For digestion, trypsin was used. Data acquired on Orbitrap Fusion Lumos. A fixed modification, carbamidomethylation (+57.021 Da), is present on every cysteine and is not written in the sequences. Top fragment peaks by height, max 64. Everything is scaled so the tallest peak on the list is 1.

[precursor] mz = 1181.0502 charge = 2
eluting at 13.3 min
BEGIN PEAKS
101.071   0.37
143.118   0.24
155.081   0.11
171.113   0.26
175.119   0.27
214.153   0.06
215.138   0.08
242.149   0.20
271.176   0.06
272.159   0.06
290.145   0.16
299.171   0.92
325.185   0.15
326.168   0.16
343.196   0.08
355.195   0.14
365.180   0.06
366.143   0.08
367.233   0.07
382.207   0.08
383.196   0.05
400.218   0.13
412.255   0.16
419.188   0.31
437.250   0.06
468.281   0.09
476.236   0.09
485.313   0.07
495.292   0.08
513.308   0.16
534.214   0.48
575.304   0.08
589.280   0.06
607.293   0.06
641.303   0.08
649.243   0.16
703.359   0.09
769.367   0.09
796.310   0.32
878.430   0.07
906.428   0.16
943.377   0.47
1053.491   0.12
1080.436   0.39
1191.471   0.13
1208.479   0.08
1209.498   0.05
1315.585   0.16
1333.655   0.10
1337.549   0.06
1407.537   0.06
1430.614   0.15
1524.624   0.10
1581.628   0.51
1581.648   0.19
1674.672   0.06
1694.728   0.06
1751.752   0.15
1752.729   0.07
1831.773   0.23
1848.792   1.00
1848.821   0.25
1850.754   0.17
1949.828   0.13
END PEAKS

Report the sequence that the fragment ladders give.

The uncharged mass of the precursor at m/z 1181.0502 (2+) is 2360.086 Da.

y fragments, read from the C-terminus, starting with one water and one proton (19.018):
y1 175.119: +156.101 = R
y2 290.145: +115.026 = D
y3 419.188: +129.043 = E
y4 534.214: +115.026 = D
y5 649.243: +115.029 = D
y6 796.310: +147.067 = F
y7 943.377: +147.067 = F
y8 1080.436: +137.059 = H
y 1524.624: +444.188 = a gap, left open
y 1581.648: +57.024 = G
y 1694.728: +113.080 = L/I
y 1751.752: +57.024 = G
y 1848.792: +97.040 = P
y 1949.828: +101.036 = T
The whole peptide (MH+) lies 411.27 above the last y ion, matching a gap, left open

b fragments, read from the N-terminus, starting with one proton (1.007):
b2 171.113: +170.106 = tentatively A + V, or G + L/I, order unknown
b3 299.171: +128.058 = Q
b4 412.255: +113.084 = L/I
b5 513.308: +101.053 = T

Result: <gap 170.106>QLTPGLG<gap 444.188>HFFDDEDR, incomplete where a mass is shown. Read L as L or I.

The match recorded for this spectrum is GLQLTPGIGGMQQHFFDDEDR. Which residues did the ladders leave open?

GL accounts for the 170.106 gap (calc. 170.106).
GMQQ accounts for the 444.188 gap (calc. 444.179).
The whole peptide comes to 2360.086 Da, against 2360.086 measured.

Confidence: 99%
Fragment ions: 175.119 y1, 290.145 y2, 419.188 y3, 534.214 y4, 649.243 y5, 796.310 y6, 943.377 y7, 1080.436 y8, 1524.624 y12, 1581.648 y13, 1694.728 y14, 1751.752 y15, 1848.792 y16, 1949.828 y17, 171.113 b2, 299.171 b3, 412.255 b4, 513.308 b5, 1191.471 y9-NH3, 1831.773 y16-NH3, 495.292 b5-H2O, 143.118 a2, 271.176 a3, 155.081 int. PG, 214.153 int. LQ-CO, 215.138 int. LT, 242.149 int. LQ, 325.185 int. PGIG, 343.196 int. QLT, 382.207 int. PGIGG, 101.071 imm. Q